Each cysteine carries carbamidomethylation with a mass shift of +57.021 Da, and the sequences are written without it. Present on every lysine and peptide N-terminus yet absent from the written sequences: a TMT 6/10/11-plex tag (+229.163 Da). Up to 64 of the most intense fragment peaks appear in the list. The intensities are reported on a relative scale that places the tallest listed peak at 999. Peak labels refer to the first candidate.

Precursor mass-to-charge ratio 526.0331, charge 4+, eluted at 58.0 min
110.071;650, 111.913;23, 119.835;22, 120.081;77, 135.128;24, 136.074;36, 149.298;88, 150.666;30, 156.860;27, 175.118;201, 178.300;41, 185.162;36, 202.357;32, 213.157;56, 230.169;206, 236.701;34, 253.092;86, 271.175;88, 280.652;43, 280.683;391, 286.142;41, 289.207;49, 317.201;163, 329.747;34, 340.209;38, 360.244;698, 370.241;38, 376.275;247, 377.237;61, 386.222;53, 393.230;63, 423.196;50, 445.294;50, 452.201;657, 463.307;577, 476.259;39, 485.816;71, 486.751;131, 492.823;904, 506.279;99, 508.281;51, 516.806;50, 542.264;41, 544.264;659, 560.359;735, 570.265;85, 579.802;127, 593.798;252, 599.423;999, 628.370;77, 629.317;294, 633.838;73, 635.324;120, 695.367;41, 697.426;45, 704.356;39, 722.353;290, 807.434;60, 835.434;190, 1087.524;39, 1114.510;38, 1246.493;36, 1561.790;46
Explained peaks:
| m/z | ion |
|---|---|
| 376.28 | y1 +K |
| 463.31 | y2 +S |
| 560.36 | y3 +P |
| 280.68 | y3(2+) |
| 633.84 | y9(2+) |
| 377.24 | b1 +F |
| 506.28 | b2 +E |
| 635.32 | b3 +E |
| 722.35 | b4 +S |
| 835.43 | b5 +I |
| 486.75 | b6(2+) +H |
| 1087.52 | b7 +D |
| 544.26 | b7(2+) |
| 593.80 | b8(2+) +V |
| 629.32 | b9(2+) +A |
| 445.29 | y2-18 |
| 340.21 | y4-18(2+) |
| 253.09 | internal HD |
| 423.20 | internal HDVA |
| 110.07 | imm(H) |
| 120.08 | imm(F) |
| 230.17 | whole tag |
Plausible peptides: {"FEESIHDVAFHPSK": "very high, 99%"}
Modified residues: only the fixed ones | Chemical formula: C91[13C]8H147N21[15N]2O27 | Monoisotopic mass: 2100.1046 Da | Mass error: -0.6 ppm | Backbone bonds with an ion: 12 of 13 | Observed mass: 2100.103 Da | Order not shown by the fragments: F10-H11

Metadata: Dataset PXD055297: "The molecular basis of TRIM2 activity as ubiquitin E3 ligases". The study's record names Homo sapiens and Mus musculus. The sample: method: TMT isobaric labelling, high pH reversed-phase fractionation, nanoLC-MS/MS DDA; fraction: fraction 11. The proteins underwent trypsin digestion. Fragmentation technique: HCD.